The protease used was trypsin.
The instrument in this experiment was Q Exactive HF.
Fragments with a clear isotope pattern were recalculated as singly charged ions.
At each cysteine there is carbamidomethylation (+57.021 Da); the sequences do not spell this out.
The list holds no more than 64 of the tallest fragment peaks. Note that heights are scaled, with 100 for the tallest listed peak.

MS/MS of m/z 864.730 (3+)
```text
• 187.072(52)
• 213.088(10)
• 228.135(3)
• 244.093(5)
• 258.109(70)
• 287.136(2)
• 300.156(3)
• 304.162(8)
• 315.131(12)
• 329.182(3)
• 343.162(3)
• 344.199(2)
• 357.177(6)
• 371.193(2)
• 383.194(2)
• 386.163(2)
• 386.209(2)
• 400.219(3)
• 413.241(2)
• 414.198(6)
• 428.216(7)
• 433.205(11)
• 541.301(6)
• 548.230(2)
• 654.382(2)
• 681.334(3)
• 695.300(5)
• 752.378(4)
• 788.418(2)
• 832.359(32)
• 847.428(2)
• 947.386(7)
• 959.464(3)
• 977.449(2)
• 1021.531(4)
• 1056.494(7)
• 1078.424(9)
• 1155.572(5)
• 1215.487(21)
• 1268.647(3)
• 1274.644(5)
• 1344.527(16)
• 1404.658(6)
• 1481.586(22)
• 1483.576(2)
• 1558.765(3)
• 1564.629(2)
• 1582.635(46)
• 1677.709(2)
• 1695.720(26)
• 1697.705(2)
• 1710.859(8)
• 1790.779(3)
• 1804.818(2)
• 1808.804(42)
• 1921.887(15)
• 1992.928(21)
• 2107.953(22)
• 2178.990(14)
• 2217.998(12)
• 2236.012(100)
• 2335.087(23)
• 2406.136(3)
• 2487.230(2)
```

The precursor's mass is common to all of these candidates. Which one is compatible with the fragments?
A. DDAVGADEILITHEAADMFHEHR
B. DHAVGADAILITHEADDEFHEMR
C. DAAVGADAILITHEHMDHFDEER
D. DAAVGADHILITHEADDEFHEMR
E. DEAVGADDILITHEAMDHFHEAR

Option C. Ion matches (b and y): 0 for A, 1 for B, 24 for C, 11 for D and 1 for E.

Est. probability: 99%
Identified fragments: b2 = 187.07 | internal AVG = 228.14 | internal GAD = 244.09 | b3 = 258.11 | y2-NH3 = 287.14 | internal DAI = 300.16 | y2 = 304.16 | internal GADA = 315.13 | a4 = 329.18 | internal VGAD = 343.16 | b4 = 357.18 | internal ADAI = 371.19 | internal DAIL = 413.24 | b5 = 414.20 | y3 = 433.21 | y4 = 548.23 | y5 = 695.30 | y6 = 832.36 | y7 = 947.39 | y8 = 1078.42 | y9 = 1215.49 | y10 = 1344.53 | y11 = 1481.59 | y12-H2O = 1564.63 | y12 = 1582.64 | y13-H2O = 1677.71 | y13 = 1695.72 | y14-H2O = 1790.78 | y14 = 1808.80 | y15 = 1921.89 | y16 = 1992.93 | y17 = 2107.95 | y18 = 2178.99 | y19-H2O = 2218.00 | y19 = 2236.01 | y20 = 2335.09 | y21 = 2406.14